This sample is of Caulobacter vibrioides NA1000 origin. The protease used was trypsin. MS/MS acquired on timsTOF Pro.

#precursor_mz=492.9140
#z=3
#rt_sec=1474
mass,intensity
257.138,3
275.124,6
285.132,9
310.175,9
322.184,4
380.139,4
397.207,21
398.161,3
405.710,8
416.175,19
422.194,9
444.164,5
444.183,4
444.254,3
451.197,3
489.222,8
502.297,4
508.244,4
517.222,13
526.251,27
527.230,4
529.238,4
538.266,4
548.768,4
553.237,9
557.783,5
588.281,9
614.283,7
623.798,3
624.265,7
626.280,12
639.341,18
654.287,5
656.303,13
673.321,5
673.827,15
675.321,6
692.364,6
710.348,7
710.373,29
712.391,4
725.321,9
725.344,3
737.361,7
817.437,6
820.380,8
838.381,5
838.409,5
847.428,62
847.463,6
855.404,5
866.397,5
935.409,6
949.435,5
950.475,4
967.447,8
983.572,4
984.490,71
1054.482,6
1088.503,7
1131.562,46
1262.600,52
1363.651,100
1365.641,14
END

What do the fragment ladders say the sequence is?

The 3+ precursor at m/z 492.9140 corresponds to a neutral mass of 1475.720 Da.

y ladder as read from the C-terminus, with water plus a proton (19.018) as the base:
y2 310.175: +291.157 = possibly K + Y (order not shown)
y3 397.207: +87.032 = S
y4 526.251: +129.044 = E
y5 639.341: +113.090 = L/I
y6 710.373: +71.032 = A
y7 847.428: +137.055 = H
y8 984.490: +137.062 = H
y9 1131.562: +147.072 = F
y10 1262.600: +131.038 = M
y11 1363.651: +101.051 = T
Remainder from the last y ion to MH+: 113.08 = L/I

These steps get as far as LTMFHHALES[291.157 Da], leaving the gaps open. L = Leu or Ile.

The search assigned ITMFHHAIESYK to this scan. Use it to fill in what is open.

The gap of 291.157 is YK, calculated 291.158.
Total: 1475.723 Da calculated, 1475.720 Da from the precursor.

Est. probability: 99%
Assigned peaks: internal HH 275.124; y(2) 310.175; y(3) 397.207; internal MFH 416.175; internal FHH 422.194; y(4)-H2O 508.244; internal TMFH 517.222; y(4) 526.251; internal MFHH 553.237; y(5) 639.341; y(11)-H2O^2 673.321; y(6)-H2O 692.364; y(6) 710.373; b(7) 838.409; y(7) 847.428; y(8) 984.490; y(9) 1131.562; y(10) 1262.600; y(11) 1363.651